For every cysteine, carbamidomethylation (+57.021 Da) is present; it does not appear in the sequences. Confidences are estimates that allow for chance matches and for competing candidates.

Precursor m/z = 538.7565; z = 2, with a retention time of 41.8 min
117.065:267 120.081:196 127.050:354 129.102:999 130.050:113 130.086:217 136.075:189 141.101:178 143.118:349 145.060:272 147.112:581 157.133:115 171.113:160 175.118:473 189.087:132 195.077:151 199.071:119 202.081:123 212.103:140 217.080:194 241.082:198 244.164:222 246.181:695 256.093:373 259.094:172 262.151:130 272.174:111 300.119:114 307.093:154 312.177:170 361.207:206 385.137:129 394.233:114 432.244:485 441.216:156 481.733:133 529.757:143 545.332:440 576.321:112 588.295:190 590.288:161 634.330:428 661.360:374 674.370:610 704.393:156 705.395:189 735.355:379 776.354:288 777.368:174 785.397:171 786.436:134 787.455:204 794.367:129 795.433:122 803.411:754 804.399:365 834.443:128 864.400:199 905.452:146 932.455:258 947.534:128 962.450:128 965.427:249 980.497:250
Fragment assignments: 147.112 (y1), 246.181 (y2), 361.207 (y3), 432.244 (y4), 545.332 (y5), 674.370 (y6), 803.411 (y7), 932.455 (y8), 145.060 (b2), 129.102 (y1-H2O), 130.086 (y1-NH3), 785.397 (y7-H2O), 127.050 (b2-H2O), 256.093 (b3-H2O), 385.137 (b4-H2O), 117.065 (a2), 529.757 (parent-H2O++)
Putative peptide: GSEEELADVK
Match confidence: almost certain
Mods: none | Monoisotopic mass: 1075.5033 Da | Precursor mass error: -4.5 ppm | Matched intensity: 44% | Precursor neutral mass: 1075.498 Da | Order not shown by the fragments: G1-S2

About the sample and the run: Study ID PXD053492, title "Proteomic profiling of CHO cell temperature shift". Source organism: Cricetulus griseus. Recorded for this sample: strain: CHO-K1 (monoclonal antibody producing); material: cells; medium: SFM-II; treatment: temperature shift to 31 °C. Proteolysis was carried out with trypsin. Instrument and fragmentation method: Orbitrap Eclipse, HCD.